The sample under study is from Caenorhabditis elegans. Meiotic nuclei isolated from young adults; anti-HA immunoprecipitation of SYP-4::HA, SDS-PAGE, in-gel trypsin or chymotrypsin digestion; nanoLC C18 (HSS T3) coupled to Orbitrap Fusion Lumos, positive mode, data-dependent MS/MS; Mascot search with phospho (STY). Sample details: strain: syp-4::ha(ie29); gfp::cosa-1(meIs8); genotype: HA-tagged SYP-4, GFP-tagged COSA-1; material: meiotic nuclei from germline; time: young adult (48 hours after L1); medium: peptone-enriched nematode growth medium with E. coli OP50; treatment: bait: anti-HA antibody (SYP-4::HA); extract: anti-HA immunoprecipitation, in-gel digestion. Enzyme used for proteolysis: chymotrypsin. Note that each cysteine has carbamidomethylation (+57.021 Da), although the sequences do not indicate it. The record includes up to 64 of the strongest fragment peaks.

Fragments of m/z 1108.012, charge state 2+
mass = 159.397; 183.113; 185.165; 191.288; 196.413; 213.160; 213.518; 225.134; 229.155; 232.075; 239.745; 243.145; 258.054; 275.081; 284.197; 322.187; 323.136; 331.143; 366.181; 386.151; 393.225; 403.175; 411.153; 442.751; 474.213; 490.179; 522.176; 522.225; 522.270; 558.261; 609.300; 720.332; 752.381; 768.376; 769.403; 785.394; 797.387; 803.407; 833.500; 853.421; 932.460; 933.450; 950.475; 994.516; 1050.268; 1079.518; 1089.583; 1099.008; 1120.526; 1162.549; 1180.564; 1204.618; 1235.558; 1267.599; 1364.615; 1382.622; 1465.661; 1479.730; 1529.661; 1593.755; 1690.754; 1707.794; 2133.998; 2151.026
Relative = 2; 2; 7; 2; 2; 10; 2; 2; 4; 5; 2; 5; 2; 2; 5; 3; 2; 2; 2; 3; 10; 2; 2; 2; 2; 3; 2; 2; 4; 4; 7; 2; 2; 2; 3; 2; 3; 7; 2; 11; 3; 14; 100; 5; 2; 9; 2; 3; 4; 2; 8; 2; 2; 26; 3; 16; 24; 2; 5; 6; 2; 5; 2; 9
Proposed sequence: IVACNKM(ox)DSTEPPFSEARF
How sure: 99%
Explained intensity: 77%
Bond coverage: 13 of 18
Protein: Elongation factor 1-alpha (eef-1A.1, P53013)
Protein positions: 149-167
Species: Caenorhabditis elegans
Residues the ladder does not order: I1-V2, C4-K6, P13-F14, R18-F19
Fragment annotation: {"y8": 950.475, "y11": 1267.599, "y13-CH4SO": 1465.661, "y12": 1382.622, "y8-NH3": 933.450, "y7": 853.421, "b2": 213.160, "y3": 393.225, "y9": 1079.518, "y10": 1180.564, "a2": 185.165, "y5": 609.300, "y14-CH4SO": 1593.755, "AC internal": 232.075, "b3": 284.197, "y15-CH4SO": 1707.794, "y13": 1529.661, "NK internal": 243.145, "y4": 522.270, "y8-H2O": 932.460, "b7-CH4SO": 769.403, "y12-H2O": 1364.615, "parent-H2O++": 1099.008, "y2": 322.187, "CN internal": 275.081, "y10-H2O": 1162.549, "ACNK internal": 474.213, "CNK internal": 403.175, "VAC internal": 331.143}